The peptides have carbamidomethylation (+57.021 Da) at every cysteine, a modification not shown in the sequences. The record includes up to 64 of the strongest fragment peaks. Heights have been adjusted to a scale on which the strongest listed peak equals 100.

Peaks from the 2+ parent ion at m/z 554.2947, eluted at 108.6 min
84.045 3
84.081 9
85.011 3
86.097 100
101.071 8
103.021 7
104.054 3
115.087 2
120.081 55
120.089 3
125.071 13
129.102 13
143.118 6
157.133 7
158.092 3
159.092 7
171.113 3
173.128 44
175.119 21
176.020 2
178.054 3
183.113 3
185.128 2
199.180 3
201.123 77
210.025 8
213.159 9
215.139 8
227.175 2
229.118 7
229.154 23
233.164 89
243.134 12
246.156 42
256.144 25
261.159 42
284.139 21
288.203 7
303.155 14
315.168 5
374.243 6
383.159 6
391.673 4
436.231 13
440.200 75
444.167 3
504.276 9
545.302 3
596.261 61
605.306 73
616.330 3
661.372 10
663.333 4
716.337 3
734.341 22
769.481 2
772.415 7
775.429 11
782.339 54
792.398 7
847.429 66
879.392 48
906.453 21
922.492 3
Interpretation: FILEPFDAR - 0.99
Molecular formula: C53H78N12O14
Calculated mass: 1106.5760 Da
Matched intensity: 46%
Bonds covered: 5 of 8
Protein match: PhoH-like protein (PA3981, Q9HX38)
Protein positions: 10-18
Organism: Pseudomonas aeruginosa
Assignments:
- imm(L/I), 86.097
- a(2), 233.164
- y(5), 605.306
- y(7), 847.429
- imm(F), 120.081
- y(2), 246.156
- b(2), 261.159
- y(6), 734.341
- y(1), 175.119
- y(5)(2+), 303.155
- int. LE, 243.134
- int. LE-CO, 215.139
- b(3), 374.243
- int. IL-CO, 199.180
- imm(E-H2O), 84.045
- y(6)-H2O, 716.337
- y(1)-NH3, 158.092
- int. IL, 227.175
Likely interfering peptide: KITADSVGLGLTSELR (3+, m/z 553.98): y(2) 288.203, y(4) 504.276, b(6) 616.330, b(8) 772.415, y(7) 775.429

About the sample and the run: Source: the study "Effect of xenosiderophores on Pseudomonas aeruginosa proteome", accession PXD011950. Material from Pseudomonas aeruginosa PAO1 was analysed. Conditions of this sample: strain: PAO1; material: cell lysate; medium: iron-starvation medium. Proteins were cut into peptides with trypsin. The instrument was Q Exactive.